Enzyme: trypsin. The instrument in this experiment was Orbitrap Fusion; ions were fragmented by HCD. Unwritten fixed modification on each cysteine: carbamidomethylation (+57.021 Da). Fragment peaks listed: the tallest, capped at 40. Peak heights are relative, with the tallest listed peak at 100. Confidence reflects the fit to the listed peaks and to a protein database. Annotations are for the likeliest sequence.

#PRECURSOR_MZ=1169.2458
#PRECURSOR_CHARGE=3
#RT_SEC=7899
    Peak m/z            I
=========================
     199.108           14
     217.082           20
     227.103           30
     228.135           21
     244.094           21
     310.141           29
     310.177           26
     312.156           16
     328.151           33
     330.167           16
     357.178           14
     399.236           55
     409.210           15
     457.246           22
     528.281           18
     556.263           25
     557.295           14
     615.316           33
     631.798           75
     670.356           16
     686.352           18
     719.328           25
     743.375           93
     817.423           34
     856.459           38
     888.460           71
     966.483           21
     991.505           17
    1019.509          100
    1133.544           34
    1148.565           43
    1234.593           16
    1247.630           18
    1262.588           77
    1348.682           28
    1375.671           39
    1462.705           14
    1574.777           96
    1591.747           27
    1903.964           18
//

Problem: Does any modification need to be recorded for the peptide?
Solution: No, nothing to report.

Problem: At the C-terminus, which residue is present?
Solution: That is lysine (K).

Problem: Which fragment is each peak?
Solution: 310.177 [y2], 457.246 [y3], 528.281 [y4], 615.316 [y5], 686.352 [y6], 743.375 [y7], 856.459 [y8], 1148.565 [y10], 1247.630 [y11], 1348.682 [y12], 1574.777 [y14], 399.236 [b3], 670.356 [b6], 817.423 [b7], 888.460 [b8], 1019.509 [b9], 1133.544 [b10], 1262.588 [b11], 631.798 [b11^2+], 1375.671 [b12], 1462.705 [b13], 1591.747 [b14], 966.483 [b17^2+], 991.505 [a9], 1234.593 [a11], 199.108 [internal-EP-CO], 217.082 [internal-SE], 227.103 [internal-EP], 228.135 [internal-LN], 244.094 [internal-NE], 310.141 [internal-PET-H2O], 312.156 [internal-ELS-H2O], 328.151 [internal-PET], 330.167 [internal-ELS], 357.178 [internal-NEL], 556.263 [internal-PETVE], 719.328 [internal-PETVEY]

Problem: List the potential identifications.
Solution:
* RLEPSSFAMNELSELNLPETVEYIGASAFYK, 99%

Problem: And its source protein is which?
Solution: Leucine-rich repeat domain-containing protein (HMPREF0397_0753, D5RC18), residues 117 to 147.